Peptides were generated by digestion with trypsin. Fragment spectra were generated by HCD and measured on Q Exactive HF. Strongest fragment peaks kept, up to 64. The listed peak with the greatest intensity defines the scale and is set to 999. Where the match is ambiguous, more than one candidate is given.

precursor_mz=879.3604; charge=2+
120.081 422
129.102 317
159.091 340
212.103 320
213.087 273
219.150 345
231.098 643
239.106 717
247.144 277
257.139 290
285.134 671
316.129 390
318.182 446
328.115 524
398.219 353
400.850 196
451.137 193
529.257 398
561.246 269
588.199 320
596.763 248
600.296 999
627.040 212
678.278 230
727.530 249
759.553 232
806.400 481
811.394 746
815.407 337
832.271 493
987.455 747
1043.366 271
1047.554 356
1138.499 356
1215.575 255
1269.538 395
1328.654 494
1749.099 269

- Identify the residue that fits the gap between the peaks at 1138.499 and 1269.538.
  For a gap of 131.039, the match is methionine (M), with residue mass 131.040.

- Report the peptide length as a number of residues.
  15 amino acid residues.

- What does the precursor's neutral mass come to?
  Take the m/z, subtract 1.00728, multiply what remains by 2, and you get 1756.706 Da.

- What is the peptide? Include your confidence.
  * HFIMAPNPDDMEEDP [firm, 99%]

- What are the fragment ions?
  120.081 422 imm F
129.102 317 none
159.091 340 none
212.103 320 int PN
213.087 273 y2-H2O
219.150 345 none
231.098 643 y2
239.106 717 none
247.144 277 none
257.139 290 a2
285.134 671 b2
316.129 390 none
318.182 446 none
328.115 524 int PDD
398.219 353 b3
400.850 196 none
451.137 193 none
529.257 398 b4
561.246 269 none
588.199 320 int PDDME
596.763 248 none
600.296 999 b5
627.040 212 none
678.278 230 none
727.530 249 none
759.553 232 none
806.400 481 none
811.394 746 b7
815.407 337 none
832.271 493 y7-H2O
987.455 747 none
1043.366 271 y9-H2O
1047.554 356 none
1138.499 356 b10
1215.575 255 none
1269.538 395 b11
1328.654 494 none
1749.099 269 none

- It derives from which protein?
  Serine/threonine-protein kinase D3 (PRKD3, O94806), residues 876 to 890.